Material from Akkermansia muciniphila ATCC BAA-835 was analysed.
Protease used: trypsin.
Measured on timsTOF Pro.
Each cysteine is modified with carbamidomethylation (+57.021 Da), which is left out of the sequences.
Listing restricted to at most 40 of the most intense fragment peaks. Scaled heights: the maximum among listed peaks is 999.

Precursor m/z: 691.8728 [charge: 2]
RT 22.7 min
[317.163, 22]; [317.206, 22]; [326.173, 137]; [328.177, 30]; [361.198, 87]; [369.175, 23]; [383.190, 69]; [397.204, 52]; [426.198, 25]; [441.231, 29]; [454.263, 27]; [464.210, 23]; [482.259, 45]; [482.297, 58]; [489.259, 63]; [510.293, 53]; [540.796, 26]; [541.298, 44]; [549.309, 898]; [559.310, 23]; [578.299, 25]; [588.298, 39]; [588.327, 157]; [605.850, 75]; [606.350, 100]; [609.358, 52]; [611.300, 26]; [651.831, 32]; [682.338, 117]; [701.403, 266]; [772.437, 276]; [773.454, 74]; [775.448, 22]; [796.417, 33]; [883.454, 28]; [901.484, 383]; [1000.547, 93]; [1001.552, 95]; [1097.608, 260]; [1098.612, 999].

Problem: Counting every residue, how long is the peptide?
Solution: Residue count: 12.

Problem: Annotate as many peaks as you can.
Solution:
361.20 y2
489.26 y3
588.33 y4
701.40 y5
772.44 y6
901.48 y7
1000.55 y8
1097.61 y9
549.31 y9^2+
605.85 y10^2+
383.19 b4
482.26 b5
611.30 b6
682.34 b7
540.80 y9-17^2+
454.26 a5
397.20 int. PVEA
510.29 int. PVEAL
609.36 int. PVEALV
606.35 y10^2+ 13C
1001.55 y8 13C

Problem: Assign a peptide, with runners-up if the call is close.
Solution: GDIPVEALVQWR
Assignment confidence: confident, 99%
Competing matches: n/a